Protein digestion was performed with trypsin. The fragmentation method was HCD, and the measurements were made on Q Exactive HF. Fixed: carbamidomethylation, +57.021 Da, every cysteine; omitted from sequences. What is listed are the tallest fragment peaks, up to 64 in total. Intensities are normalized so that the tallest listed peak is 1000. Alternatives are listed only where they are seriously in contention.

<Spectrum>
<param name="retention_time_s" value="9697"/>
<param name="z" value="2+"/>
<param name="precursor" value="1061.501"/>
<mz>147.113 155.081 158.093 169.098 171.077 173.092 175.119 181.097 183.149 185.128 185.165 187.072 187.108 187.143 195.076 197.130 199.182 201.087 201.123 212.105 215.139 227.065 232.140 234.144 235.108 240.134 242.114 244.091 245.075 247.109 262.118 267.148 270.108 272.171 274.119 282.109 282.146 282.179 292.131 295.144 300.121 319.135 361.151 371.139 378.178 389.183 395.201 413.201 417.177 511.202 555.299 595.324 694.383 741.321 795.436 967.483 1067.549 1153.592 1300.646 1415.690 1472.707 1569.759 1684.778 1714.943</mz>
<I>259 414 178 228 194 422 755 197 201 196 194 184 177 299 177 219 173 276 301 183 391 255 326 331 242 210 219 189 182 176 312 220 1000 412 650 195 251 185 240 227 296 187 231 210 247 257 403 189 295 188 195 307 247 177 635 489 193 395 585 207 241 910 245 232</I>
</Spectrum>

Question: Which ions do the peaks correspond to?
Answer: y1 +R at 175.119, y2 +G at 232.140, y3 +Y at 395.201, y5 +SI at 595.324, y6 +V at 694.383, y7 +T at 795.436, y9 +GD at 967.483, y11 +SV at 1153.592, y12 +F at 1300.646, y13 +D at 1415.690, y14 +G at 1472.707, y15 +P at 1569.759, b3 +GSF at 292.131, y1-17 at 158.093, y3-17 at 378.178, b3-18 at 274.119, int(PGD) at 270.108, int(PGDF) at 417.177

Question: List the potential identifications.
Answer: GSFFNPGDFSVGDTVSIYGR
Estimated probability: 0.99